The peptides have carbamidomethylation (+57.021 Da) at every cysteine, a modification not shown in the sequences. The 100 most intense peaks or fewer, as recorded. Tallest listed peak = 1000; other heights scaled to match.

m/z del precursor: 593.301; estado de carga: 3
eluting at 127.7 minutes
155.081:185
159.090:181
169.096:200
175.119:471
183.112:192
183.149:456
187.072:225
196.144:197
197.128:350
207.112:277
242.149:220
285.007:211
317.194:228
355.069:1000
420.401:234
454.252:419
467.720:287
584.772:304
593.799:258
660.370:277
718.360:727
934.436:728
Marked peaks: 175.119 y1 | 317.194 y3 | 454.252 y4 | 718.360 y6 | 934.436 y8 | 467.720 y8^2 | 584.772 y10^2 | 155.081 internal-GP | 242.149 internal-LQ
Possible identities:
- TGPLQLSFSETYHAAR	90%
Mods: none
Cleavages seen: 6 of 15
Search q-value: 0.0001
Taxon: Pseudomonas aeruginosa
Order not shown by the fragments: T1-L6, S7-F8, S9-E10, T11-Y12

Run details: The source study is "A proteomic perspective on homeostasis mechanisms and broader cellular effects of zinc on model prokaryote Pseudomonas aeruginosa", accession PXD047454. The sample is from Pseudomonas aeruginosa PAO1. Sample details: material: cells; medium: M9 minimal medium; time: 16 h (mid-log phase). Peptides were generated by digestion with trypsin. Instrument of acquisition: Q Exactive.